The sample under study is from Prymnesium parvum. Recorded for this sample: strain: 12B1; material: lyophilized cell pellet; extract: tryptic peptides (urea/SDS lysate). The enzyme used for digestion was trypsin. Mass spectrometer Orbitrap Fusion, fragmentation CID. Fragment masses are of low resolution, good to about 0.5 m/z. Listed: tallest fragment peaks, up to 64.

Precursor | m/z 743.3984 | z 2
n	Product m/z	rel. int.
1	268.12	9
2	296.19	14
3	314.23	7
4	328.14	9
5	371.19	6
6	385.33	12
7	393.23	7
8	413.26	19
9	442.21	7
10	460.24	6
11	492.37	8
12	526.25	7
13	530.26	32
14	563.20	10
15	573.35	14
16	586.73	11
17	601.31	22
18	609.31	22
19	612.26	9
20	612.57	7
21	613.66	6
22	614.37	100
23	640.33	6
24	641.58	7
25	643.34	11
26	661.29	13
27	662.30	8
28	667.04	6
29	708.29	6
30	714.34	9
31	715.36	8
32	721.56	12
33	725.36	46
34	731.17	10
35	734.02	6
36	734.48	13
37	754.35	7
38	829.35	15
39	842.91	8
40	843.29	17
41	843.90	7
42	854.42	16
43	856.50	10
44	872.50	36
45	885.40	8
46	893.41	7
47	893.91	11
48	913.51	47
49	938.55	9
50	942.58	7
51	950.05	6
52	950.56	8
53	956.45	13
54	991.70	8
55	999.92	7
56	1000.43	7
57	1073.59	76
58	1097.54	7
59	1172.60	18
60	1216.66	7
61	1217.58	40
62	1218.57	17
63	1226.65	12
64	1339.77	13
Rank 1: LSLVC(cam)GLEPQEIK
Confidence: confident, 99%
Modifications: carbamidomethylation on C5 | Molecular formula: C65H112N16O21S | Calculated mass: 1484.7909 Da | Mass error: -5.8 ppm | Bonds covered: 9 of 12 | Protein match: Uncharacterized protein (AB1Y20_003908, A0AB34J558) | Taxon: Prymnesium parvum | Order not fixed by the main ion series: L1-S2, L7-E8, P9-Q10
Fragment ions: b(3)-H2O (296.19), b(3) (314.23), y(3)-H2O (371.19), a(4) (385.33), b(4) (413.26), b(5) (573.35), b(6)-H2O (612.26), y(5) (614.37), y(11) 2+ (643.34), b(7)-H2O (725.36), p-H2O 2+ (734.48), b(8)-H2O (854.42), y(7) (856.50), b(8) (872.50), y(8) (913.51), y(9) (1073.59), b(10) (1097.54), y(10) (1172.60), b(11) (1226.65), b(12) (1339.77)